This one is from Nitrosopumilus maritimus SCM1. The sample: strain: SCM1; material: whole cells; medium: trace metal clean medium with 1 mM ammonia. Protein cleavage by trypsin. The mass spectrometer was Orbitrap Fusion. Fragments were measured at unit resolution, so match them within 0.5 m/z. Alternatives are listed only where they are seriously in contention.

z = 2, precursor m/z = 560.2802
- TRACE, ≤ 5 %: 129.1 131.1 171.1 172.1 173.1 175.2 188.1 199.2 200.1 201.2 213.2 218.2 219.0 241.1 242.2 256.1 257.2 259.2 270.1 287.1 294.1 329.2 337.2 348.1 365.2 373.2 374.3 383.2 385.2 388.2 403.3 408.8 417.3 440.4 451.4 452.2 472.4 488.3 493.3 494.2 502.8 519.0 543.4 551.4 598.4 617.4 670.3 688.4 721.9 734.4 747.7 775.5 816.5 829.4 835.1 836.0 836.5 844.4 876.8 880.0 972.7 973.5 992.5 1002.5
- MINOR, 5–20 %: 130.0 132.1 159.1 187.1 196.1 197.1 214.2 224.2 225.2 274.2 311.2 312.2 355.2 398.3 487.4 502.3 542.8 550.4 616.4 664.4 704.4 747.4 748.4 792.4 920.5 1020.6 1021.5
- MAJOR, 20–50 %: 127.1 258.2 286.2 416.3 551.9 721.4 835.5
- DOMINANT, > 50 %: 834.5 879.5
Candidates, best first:
1. VWSMEAPTAK | 99%
Chemical formula: C50H78N12O15S
Theoretical neutral mass: 1118.5430 Da
Precursor error: +2.5 ppm
Explained intensity: 37%
Organism: Nitrosopumilus maritimus
Measured neutral mass: 1118.546 Da
Order not shown by the fragments: P7-T8
Fragment ions: 218.2 [y2], 416.3 [y4], 487.4 [y5], 616.4 [y6], 747.4 [y7], 834.5 [y8], 1020.6 [y9], 286.2 [b2], 373.2 [b3], 704.4 [b6], 973.5 [b9], 201.2 [y2-17], 398.3 [y4-18], 598.4 [y6-18], 816.5 [y8-18], 1002.5 [y9-18], 355.2 [b3-18], 258.2 [a2], 159.1 [Imm-W], 417.3 [y4 13C], 488.3 [y5 13C], 617.4 [y6 13C], 1021.5 [y9 13C]